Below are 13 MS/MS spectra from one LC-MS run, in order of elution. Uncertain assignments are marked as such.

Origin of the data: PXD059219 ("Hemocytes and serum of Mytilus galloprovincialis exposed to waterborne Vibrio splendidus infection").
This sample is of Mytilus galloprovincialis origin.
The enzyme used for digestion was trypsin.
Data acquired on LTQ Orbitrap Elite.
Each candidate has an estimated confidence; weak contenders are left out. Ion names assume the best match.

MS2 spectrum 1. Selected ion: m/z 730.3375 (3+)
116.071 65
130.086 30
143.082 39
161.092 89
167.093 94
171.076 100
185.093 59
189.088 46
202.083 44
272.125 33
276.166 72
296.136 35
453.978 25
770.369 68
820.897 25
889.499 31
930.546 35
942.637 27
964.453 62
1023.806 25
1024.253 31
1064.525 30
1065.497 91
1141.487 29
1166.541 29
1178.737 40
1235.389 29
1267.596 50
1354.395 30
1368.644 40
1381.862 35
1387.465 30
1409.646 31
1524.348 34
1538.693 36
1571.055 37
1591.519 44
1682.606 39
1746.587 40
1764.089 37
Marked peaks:
171.076: b2-H2O
1065.497: y8
161.092: a2
276.166: y2
770.369: y6
964.453: y7
1267.596: y10
189.088: b2
202.083: internal SGG
1368.644: y11
272.125: b3-H2O
1166.541: y9
Call: STTSSGGAATTTTTH(cam)TTYETR (40%)

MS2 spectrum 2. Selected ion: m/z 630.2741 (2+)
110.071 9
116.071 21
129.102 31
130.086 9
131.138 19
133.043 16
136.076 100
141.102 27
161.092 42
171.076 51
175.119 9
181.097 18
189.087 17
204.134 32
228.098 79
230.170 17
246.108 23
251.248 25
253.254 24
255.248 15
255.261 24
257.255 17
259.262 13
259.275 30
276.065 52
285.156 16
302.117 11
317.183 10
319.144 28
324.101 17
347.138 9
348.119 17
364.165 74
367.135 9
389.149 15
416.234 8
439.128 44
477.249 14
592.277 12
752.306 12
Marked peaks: no ion series assigned
Call: no reliable match

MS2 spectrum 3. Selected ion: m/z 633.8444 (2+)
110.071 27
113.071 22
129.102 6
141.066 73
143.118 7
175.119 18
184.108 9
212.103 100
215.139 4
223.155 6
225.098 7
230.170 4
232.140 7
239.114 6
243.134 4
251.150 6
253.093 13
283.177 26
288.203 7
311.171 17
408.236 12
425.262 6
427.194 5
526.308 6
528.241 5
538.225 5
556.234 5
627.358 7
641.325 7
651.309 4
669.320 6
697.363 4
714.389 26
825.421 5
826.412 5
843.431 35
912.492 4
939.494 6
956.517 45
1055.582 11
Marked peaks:
212.103: b3
141.066: b2
956.517: y8
843.431: y7
110.071: imm(H)
283.177: a4
714.389: y6
113.071: a2
175.119: y1
311.171: b4
408.236: y3-NH3
1055.582: y9
184.108: a3
288.203: y2
627.358: y5
239.114: internal TH
939.494: y8-NH3
223.155: internal HI-CO
425.262: y3
526.308: y4
251.150: internal HI
825.421: y7-H2O
427.194: internal STTH
826.412: y7-NH3
243.134: internal LE
215.139: internal LE-CO
697.363: y6-NH3
Call: (+26)-GGAVLESTTHIR (90%)

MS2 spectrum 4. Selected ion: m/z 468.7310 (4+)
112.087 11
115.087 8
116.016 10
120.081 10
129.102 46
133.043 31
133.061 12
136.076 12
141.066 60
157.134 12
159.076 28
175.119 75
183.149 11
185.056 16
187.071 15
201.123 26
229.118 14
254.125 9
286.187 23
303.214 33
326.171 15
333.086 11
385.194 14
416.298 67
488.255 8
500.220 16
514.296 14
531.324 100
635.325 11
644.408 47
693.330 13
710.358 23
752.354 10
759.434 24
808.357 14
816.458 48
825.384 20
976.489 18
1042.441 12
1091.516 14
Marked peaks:
531.324: y4
175.119: y1
416.298: y3
816.458: y7
644.408: y5
303.214: y2
133.043: imm(C(cam))
159.076: a2
201.123: internal LD-CO
759.434: y6
286.187: y2-NH3
976.489: y8
500.220: internal DNNR
187.071: b2
326.171: y8+++
385.194: internal NNR
229.118: internal LD
514.296: y4-NH3
1091.516: y9
112.087: imm(R-NH3)
333.086: internal DC(cam)G
Call: ADNNRPLDC(cam)GDIDIKR (99%)

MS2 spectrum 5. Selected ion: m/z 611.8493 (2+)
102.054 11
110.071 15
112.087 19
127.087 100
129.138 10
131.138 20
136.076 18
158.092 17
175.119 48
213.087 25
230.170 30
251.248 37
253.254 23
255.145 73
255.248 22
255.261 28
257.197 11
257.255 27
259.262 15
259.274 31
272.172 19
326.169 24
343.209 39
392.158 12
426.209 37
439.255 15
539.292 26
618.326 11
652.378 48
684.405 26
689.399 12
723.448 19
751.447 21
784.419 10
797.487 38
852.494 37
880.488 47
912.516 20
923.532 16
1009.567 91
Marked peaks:
1009.567: y9
255.145: y2-NH3
175.119: y1
652.378: b5
880.488: b7
343.209: y3
797.487: y7
426.209: b3
852.494: a7
684.405: y6
539.292: b4
213.087: internal PD
326.169: internal PDI
751.447: b6
912.516: y8
112.087: imm(R-NH3)
272.172: y2
723.448: a6
158.092: y1-NH3
439.255: internal PDIL
102.054: imm(E)
Call: (cam)-RPDILVEAPR (90%)

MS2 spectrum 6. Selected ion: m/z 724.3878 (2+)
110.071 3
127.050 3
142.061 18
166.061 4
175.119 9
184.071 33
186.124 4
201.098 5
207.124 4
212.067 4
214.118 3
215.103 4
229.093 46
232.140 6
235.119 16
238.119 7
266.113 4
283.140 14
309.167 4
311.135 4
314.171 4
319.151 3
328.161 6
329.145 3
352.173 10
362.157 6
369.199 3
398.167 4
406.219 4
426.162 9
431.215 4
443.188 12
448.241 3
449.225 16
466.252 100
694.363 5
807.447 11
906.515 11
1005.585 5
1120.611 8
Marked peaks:
466.252: y4
229.093: b2
449.225: y4-NH3
235.119: internal PH
443.188: b4
906.515: y8
807.447: y7
352.173: y3-NH3
426.162: b4-NH3
175.119: y1
1120.611: y10
232.140: y2
328.161: b3
1005.585: y9
694.363: y6
201.098: a2
215.103: internal VD
314.171: internal VDV
186.124: internal NV-CO
311.135: b3-NH3
207.124: internal PH-CO
212.067: b2-NH3
110.071: imm(H)
329.145: internal NVD
448.241: y4-H2O
214.118: internal NV
369.199: y3
Call: (cam)-GNVDVVILDPHGR (60%)

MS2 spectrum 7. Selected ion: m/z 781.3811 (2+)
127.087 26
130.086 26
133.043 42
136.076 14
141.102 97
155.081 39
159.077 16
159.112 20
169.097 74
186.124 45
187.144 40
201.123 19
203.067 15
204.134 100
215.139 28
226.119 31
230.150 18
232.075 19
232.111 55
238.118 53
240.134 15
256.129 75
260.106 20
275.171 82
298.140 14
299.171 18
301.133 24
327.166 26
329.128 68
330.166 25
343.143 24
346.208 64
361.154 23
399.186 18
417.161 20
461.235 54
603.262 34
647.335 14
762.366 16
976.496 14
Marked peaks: no ion series assigned
Call: unidentified

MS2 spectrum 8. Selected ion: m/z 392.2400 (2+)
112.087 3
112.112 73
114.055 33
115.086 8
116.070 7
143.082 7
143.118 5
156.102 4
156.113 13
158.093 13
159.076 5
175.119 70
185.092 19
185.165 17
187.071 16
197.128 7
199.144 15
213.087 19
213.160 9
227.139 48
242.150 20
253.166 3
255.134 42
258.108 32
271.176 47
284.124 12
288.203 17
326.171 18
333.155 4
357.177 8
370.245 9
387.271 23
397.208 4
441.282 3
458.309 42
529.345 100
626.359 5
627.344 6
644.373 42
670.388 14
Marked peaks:
529.345: y5
112.112: a1
175.119: y1
227.139: a2
271.176: y2-NH3
644.373: y6
458.309: y4
255.134: b2
258.108: internal DAA
387.271: y3
242.150: internal AAV
326.171: b3
185.165: internal VI-CO
288.203: y2
187.071: internal DA
158.093: y1-NH3
370.245: y3-NH3
213.160: internal VI
115.086: internal AA-CO
357.177: internal DAAV
143.082: internal AA
627.344: y6-NH3
626.359: y6-H2O
159.076: internal DA-CO
397.208: b4
441.282: y4-NH3
112.087: imm(R-NH3)
Call: (+26)-IDAAVIR (90%)

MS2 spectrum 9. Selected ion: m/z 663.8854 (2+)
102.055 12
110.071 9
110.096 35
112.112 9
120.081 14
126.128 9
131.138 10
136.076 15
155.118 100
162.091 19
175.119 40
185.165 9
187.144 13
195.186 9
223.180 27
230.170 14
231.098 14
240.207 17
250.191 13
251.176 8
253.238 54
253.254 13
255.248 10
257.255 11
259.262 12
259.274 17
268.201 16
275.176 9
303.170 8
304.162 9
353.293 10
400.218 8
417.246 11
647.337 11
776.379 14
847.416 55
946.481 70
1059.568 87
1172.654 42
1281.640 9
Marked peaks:
155.118: b1
1059.568: y9
946.481: y8
847.416: y7
1172.654: y10
175.119: y1
240.207: a2
268.201: b2
776.379: y6
231.098: internal ET
250.191: b2-H2O
102.055: imm(E)
647.337: y5
417.246: y3
353.293: a3
304.162: y2
400.218: y3-NH3
251.176: b2-NH3
Call: (+26)-KLIVAETELER (90%)

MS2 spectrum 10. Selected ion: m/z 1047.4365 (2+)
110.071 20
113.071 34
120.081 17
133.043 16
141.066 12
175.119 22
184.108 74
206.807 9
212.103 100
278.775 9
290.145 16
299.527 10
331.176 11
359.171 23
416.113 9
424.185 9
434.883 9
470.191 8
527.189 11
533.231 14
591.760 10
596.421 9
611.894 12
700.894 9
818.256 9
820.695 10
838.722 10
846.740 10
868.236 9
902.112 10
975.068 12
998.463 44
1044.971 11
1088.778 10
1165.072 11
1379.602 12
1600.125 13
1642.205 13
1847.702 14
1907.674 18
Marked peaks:
212.103: b2
184.108: a2
998.463: y9
113.071: a1
359.171: b3
175.119: y1
110.071: imm(H)
120.081: imm(F)
290.145: y2
133.043: imm(C(cam))
533.231: y4
141.066: b1
331.176: a3
Call: (+26)-NAFAC(cam)FDEDASGHINEDR (40%)

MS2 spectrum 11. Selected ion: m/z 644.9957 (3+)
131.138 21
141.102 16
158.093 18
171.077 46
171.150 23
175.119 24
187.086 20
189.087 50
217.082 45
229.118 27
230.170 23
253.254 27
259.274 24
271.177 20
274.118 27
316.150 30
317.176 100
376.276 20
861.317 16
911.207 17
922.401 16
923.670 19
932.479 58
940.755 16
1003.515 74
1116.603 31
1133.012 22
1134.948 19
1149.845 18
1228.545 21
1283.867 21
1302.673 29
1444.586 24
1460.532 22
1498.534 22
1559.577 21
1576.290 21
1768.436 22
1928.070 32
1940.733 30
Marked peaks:
1003.515: y8
932.479: y7
189.087: a2
217.082: b2
1116.603: y9
316.150: b3
1302.673: y10
175.119: y1
158.093: y1-NH3
Call: TDVVESWIADK(cam)ETQVR (15%) or TDVVESWIADKE(cam)TQVR (10%) or TDVVESWIAD(cam)KETQVR (10%)

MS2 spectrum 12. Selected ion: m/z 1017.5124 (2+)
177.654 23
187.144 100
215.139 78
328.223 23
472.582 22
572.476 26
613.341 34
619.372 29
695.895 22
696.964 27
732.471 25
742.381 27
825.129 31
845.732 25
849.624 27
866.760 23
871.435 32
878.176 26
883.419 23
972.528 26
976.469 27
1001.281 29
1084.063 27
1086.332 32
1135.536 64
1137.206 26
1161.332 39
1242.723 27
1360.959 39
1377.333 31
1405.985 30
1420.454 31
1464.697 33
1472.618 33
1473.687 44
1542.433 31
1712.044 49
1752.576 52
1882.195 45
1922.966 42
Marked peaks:
187.144: a2
215.139: b2
1135.536: y10
1473.687: y13-NH3
613.341: y6
871.435: y8
742.381: y7
328.223: b3
Call: TLLTDQNITYEEVNAGPR (90%)

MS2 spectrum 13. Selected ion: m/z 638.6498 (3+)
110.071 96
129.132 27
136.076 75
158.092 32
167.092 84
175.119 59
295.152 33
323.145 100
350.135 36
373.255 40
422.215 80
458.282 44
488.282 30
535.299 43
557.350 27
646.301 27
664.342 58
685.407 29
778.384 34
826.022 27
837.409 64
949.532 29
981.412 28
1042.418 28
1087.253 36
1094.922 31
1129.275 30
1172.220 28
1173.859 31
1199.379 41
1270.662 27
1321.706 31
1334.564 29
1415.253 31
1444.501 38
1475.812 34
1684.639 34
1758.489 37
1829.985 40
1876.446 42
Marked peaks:
323.145: b2
110.071: imm(H)
167.092: a1
422.215: b3
136.076: imm(Y)
837.409: y7
175.119: y1
664.342: b5
535.299: b4
373.255: y3
350.135: internal DYA
778.384: b6
295.152: a2
158.092: y1-NH3
488.282: y4
Call: (cam)-HQVLENAVEDYADVVR (65%) or H(cam)QVLENAVEDYADVVR (10%)